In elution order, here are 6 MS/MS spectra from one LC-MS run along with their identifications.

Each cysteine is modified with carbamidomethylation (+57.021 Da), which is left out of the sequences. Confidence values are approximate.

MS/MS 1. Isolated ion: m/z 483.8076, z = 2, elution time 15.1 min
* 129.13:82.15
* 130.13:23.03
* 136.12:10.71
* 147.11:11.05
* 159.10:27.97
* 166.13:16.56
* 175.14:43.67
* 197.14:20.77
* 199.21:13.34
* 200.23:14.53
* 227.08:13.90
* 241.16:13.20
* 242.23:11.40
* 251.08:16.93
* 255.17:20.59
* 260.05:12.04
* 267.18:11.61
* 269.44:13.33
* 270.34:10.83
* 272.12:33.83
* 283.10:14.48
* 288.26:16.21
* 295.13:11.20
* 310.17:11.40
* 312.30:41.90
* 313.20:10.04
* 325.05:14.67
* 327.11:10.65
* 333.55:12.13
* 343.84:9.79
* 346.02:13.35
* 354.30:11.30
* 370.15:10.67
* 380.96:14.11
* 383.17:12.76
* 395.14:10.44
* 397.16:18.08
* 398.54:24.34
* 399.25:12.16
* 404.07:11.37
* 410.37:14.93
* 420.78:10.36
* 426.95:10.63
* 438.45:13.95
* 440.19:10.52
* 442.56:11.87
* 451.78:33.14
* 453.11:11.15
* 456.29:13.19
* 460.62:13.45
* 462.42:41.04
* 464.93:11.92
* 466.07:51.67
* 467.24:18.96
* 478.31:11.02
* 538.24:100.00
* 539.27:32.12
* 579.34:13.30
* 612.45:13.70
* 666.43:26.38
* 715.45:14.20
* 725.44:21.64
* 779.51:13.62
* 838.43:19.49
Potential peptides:
#1 KLLSQHLK: high, 90%
Calculated mass: 965.6022 Da
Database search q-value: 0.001
Precursor neutral mass: 965.601 Da
Matched peaks: y1-H2O+ at 129.13 | y1+ at 147.11 | y2+ at 260.05 | a3+ at 327.11 | y3+ at 397.16 | y5+ at 612.45 | y6+ at 725.44 | y7+ at 838.43

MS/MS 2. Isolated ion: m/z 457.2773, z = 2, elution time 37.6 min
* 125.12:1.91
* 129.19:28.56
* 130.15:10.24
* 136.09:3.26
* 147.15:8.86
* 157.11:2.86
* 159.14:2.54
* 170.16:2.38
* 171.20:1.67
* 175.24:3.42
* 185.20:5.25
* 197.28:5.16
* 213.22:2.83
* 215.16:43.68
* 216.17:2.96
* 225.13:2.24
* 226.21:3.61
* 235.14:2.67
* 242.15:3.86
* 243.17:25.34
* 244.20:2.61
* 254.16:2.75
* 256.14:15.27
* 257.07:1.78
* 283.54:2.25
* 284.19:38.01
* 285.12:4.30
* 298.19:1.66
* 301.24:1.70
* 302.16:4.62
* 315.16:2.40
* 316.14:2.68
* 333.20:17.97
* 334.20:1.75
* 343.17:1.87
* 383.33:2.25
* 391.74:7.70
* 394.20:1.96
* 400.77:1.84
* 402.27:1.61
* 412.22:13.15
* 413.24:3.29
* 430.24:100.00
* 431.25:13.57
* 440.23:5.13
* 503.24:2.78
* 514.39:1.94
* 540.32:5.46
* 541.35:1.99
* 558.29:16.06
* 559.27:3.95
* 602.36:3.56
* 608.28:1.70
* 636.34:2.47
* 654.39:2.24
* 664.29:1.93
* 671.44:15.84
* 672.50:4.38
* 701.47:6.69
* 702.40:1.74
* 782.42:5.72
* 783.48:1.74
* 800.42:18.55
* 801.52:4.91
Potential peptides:
#1 LEIKPWK: very high, 99%
Calculated mass: 912.5433 Da
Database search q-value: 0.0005
Precursor neutral mass: 912.540 Da
Matched peaks: y1-H2O+ at 129.19 | y1+ at 147.15 | imm(W) at 159.14 | a2+ at 215.16 | b2-H2O+ at 225.13 | b2+ at 243.17 | y2-H2O+ at 315.16 | y2-NH3+ at 316.14 | y2+ at 333.20 | y3-H2O+ at 412.22 | y3+ at 430.24 | y3+ M+1 at 431.25 | y4-H2O+ at 540.32 | y4+ at 558.29 | y4+ M+1 at 559.27 | y5-NH3+ at 654.39 | y5+ at 671.44 | y5+ M+1 at 672.50 | y6-H2O+ at 782.42 | y6+ at 800.42 | y6+ M+1 at 801.52

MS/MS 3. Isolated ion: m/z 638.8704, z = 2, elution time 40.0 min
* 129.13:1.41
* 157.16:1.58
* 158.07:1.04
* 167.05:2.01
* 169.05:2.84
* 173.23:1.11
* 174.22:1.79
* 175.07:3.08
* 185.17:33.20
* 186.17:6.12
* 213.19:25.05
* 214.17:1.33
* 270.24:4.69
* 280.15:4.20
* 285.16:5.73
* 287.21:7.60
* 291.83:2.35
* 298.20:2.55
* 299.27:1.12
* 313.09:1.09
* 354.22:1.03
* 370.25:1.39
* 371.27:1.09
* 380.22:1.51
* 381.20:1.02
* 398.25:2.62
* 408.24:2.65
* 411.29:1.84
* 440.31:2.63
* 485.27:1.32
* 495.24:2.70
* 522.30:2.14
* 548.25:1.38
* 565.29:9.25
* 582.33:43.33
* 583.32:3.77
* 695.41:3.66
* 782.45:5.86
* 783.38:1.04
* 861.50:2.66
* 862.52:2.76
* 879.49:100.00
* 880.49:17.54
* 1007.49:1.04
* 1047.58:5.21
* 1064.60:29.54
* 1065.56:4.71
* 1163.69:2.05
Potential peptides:
#1 KLRLAIEDYR: high, 90%
Calculated mass: 1275.7299 Da
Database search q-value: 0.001
Precursor neutral mass: 1275.726 Da
Matched peaks: y1+ at 175.07 | b5++ at 291.83 | b3+ at 398.25 | y7++ at 440.31 | b5-NH3+ or y4-NH3+ at 565.29 | y4+ or b5+ at 582.33 | y7-H2O+ at 861.50 | y7-NH3+ at 862.52 | y7+ at 879.49 | y7+ M+1 at 880.49

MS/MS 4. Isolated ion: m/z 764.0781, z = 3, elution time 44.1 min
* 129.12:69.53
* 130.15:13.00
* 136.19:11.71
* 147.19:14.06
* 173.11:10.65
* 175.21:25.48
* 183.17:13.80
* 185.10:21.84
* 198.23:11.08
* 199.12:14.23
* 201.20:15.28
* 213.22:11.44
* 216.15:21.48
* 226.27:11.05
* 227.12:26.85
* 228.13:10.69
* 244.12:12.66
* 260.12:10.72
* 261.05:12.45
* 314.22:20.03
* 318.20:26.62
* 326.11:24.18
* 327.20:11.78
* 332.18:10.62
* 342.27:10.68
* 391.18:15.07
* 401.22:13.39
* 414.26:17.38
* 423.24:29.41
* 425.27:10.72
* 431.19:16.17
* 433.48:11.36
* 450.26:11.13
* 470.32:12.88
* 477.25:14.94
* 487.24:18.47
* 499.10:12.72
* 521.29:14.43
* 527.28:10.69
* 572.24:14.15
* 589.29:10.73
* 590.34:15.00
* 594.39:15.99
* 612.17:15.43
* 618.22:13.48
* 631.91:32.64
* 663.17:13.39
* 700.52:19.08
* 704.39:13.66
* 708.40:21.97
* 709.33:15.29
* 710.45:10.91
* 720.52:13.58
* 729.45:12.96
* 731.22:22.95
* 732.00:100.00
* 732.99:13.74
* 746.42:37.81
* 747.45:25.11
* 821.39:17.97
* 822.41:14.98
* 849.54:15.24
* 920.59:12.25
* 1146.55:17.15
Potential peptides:
#1 KTVLSKPTDSSPEVINYLGNK: high, 90%
Calculated mass: 2289.2216 Da
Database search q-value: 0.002
Precursor neutral mass: 2289.212 Da
Matched peaks: y1-H2O+ at 129.12 | imm(Y) at 136.19 | y1+ at 147.19 | y4++ at 216.15 | y2-NH3+ at 244.12 | y2+ at 261.05 | y3+ at 318.20 | y4-NH3+ or a4+ at 414.26 | b4-NH3+ at 425.27 | y4+ at 431.19 | y5+ at 594.39 | y6+ at 708.40 | y7+ at 821.39 | y8+ at 920.59 | y10+ at 1146.55

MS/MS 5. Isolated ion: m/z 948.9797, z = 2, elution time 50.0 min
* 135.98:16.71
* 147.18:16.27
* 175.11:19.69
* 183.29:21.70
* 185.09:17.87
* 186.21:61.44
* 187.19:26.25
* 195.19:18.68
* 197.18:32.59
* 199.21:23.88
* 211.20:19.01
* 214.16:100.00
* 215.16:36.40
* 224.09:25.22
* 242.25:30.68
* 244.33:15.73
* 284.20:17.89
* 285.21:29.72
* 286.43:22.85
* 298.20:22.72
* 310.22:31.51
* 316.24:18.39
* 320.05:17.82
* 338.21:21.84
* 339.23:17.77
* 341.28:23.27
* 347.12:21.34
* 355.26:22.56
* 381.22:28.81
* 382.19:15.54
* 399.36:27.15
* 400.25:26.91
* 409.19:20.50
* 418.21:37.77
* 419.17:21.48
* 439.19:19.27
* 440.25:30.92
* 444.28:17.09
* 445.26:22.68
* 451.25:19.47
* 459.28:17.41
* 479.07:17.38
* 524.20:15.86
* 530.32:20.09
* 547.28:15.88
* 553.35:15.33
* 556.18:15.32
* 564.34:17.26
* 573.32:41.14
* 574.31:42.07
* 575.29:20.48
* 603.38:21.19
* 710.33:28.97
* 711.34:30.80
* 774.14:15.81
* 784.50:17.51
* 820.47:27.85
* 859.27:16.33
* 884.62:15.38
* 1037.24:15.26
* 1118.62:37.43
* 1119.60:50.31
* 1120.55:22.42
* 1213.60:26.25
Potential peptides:
#1 QLITDISGSGNNWAVGHK: high, 90%
Calculated mass: 1895.9490 Da
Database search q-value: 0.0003
Precursor neutral mass: 1895.945 Da
Matched peaks: y1+ at 147.18 | a2+ at 214.16 | b2-H2O+ at 224.09 | b2+ at 242.25 | y2+ at 284.20 | b3-NH3+ at 338.21 | y3+ at 341.28 | b3+ at 355.26 | b4-NH3+ at 439.19 | y4+ at 440.25 | b5-H2O+ at 553.35 | y12+ at 1213.60

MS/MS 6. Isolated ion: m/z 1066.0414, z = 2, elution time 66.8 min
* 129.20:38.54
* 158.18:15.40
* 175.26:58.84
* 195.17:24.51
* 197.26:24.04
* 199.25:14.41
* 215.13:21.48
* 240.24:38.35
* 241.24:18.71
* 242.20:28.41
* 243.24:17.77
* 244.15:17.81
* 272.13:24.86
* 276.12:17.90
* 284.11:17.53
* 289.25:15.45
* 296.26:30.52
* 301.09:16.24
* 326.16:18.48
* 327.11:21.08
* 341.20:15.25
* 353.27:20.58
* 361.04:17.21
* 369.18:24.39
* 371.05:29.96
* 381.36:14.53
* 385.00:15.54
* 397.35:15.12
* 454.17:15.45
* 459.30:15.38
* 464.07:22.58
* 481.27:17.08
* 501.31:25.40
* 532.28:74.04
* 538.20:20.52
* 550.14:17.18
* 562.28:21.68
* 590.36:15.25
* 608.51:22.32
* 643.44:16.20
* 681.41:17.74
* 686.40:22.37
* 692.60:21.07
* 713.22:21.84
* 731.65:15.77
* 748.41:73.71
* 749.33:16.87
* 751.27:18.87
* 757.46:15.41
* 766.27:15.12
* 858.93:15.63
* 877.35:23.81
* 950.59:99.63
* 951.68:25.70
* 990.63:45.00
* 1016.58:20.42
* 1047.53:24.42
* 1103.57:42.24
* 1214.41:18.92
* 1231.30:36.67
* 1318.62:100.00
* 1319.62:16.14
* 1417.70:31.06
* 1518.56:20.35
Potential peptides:
#1 KELQNTVSQLLESEGWNR: very high, 99%
Calculated mass: 2130.0705 Da
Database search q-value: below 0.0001
Precursor neutral mass: 2130.068 Da
Matched peaks: y1-NH3+ at 158.18 | y1+ at 175.26 | b2-H2O+ at 240.24 | y2-NH3+ at 272.13 | y2+ at 289.25 | b3-H2O+ at 353.27 | b3+ at 371.05 | b4-H2O+ at 481.27 | y4+ at 532.28 | a6+ at 686.40 | b12++ at 692.60 | y6+ at 748.41 | y6+ M+1 at 749.33 | y7+ at 877.35 | y8+ at 990.63 | y9+ at 1103.57 | y10+ at 1231.30 | y11+ at 1318.62 | y11+ M+1 at 1319.62 | y12+ at 1417.70 | y13+ at 1518.56

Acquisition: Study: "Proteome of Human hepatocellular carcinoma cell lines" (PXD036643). Organism(s): Homo sapiens. Sample details: run type: fraction series; strain: HCCLM3; material: cultured cells; health: hepatocellular carcinoma; medium: DMEM with 10% fetal bovine serum; extract: whole-cell lysate tryptic peptides, high-pH reversed-phase fractionated; fraction: 5. The protease here was trypsin. Instrument: Q Exactive HF, HCD. Low-resolution MS/MS; allow 0.5 m/z on fragment masses.